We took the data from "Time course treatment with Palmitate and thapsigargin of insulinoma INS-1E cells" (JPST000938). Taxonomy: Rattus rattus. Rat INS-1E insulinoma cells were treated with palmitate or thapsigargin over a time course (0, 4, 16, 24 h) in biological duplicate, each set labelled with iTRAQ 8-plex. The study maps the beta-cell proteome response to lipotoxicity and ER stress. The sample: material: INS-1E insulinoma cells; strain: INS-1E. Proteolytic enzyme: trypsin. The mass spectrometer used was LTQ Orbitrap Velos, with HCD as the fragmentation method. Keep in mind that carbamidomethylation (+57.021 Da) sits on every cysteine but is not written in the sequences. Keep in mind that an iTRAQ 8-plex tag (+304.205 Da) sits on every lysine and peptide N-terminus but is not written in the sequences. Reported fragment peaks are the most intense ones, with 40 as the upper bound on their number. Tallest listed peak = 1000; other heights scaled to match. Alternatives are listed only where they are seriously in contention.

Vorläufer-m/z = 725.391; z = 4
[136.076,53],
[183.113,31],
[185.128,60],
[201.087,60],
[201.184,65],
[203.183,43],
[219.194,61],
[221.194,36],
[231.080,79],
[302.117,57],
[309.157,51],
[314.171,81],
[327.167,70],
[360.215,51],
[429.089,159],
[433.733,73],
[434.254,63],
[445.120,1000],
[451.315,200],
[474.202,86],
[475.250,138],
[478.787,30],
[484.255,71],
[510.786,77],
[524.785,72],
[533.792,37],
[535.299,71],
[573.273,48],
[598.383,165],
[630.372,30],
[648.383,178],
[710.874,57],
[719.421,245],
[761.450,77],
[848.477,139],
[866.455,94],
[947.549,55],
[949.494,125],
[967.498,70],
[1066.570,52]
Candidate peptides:
- ETLAM(+15.99)TVLAEVPTQM(+15.99)VSYFK (confidence 99%)
Modified residues: oxidation on M5 and oxidation on M15
Calculated monoisotopic mass: 2897.5380 Da
Share of listed intensity explained: 48%
Bond coverage: 13 of 19
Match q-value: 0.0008
Protein match: Copine-1 (Cpne1, D4A1R8)
Position in protein: 494-513
Order not shown by the fragments: L8-V11, P12-M15
Annotation: b4 719.42, y1 451.32, b3 648.38, y2 598.38, y4 848.48, b6-H2O 949.49, b5 866.46, internal PTQM(+15.99) 474.20, internal LAE 314.17, y3 761.45, b2 535.30, b6 967.50, internal PTQ 327.17, b1 434.25, y9++ 710.87, y5 947.55, Y immonium 136.08, b7 1066.57, internal PTQ-H2O 309.16, internal PTQM(+15.99)V 573.27, b3-H2O 630.37